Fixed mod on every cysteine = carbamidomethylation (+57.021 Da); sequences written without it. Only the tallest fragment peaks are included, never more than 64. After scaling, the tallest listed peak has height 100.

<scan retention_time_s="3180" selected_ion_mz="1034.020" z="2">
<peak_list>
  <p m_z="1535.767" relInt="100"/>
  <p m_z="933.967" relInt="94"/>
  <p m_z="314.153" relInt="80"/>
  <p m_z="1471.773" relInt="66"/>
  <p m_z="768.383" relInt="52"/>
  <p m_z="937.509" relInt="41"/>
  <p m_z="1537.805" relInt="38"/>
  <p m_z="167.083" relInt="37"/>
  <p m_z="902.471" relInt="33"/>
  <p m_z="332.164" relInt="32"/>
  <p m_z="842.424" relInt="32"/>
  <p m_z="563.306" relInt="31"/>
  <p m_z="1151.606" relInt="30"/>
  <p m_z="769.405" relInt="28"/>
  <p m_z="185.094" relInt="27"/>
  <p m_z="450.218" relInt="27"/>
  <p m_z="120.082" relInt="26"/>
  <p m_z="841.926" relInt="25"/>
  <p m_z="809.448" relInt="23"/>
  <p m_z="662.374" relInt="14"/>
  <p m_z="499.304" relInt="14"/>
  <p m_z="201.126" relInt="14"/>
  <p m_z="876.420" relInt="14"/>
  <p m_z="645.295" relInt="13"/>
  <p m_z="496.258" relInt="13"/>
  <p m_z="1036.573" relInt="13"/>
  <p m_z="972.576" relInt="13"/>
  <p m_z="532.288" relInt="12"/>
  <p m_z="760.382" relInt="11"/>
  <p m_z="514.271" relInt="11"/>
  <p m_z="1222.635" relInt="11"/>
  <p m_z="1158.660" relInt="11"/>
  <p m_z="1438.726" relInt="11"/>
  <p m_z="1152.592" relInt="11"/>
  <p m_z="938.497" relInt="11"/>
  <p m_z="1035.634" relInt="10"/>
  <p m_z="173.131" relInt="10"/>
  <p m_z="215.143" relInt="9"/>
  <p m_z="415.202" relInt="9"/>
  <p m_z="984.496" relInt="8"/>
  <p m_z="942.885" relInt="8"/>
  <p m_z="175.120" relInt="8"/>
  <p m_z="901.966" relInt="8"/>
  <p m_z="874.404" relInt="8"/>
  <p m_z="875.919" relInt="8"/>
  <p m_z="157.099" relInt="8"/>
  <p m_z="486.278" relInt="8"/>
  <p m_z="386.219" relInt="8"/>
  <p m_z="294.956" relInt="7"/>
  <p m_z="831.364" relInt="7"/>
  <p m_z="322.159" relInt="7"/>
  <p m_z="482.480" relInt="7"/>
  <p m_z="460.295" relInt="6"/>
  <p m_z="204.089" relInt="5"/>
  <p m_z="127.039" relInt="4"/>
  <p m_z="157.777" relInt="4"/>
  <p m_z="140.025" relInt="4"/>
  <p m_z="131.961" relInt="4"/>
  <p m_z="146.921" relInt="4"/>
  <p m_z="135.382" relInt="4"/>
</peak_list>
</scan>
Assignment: VTPSFPTDADVQFVIQM[Oxidation]R, very high
PTMs: oxidation on M17
Chemical formula: C92H143N23O29S
Share of listed intensity explained: 77%
Bond coverage: 15 of 17
Protein: Glutamate receptor 3 (GRIA3, P42263)
Fragment annotation:
y13 1535.767
y16²⁺ 933.967
PSF-H2O internal 314.153
y13-CH4SO 1471.773
y13²⁺ 768.383
y7 937.509
PS-H2O internal 167.083
PSF internal 332.164
y14²⁺ M+1 842.424
y4 563.306
y9 1151.606
PS internal 185.094
y3 450.218
imm. F 120.082
y14²⁺ 841.926
y6 809.448
y5 662.374
y4-CH4SO 499.304
b2 201.126
y15-H2O²⁺ 876.420
PSFPTD internal 645.295
y8 1036.573
y8-CH4SO 972.576
b5 532.288
b5-H2O 514.271
y10 1222.635
y12 1438.726
a2 173.131
y17²⁺ 984.496
y1 175.120
y16-CH4SO²⁺ 901.966
PS-CO internal 157.099
y3-CH4SO 386.219
y2 322.159

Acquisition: The sample was prepared from Homo sapiens. The peptide ions were fragmented by HCD.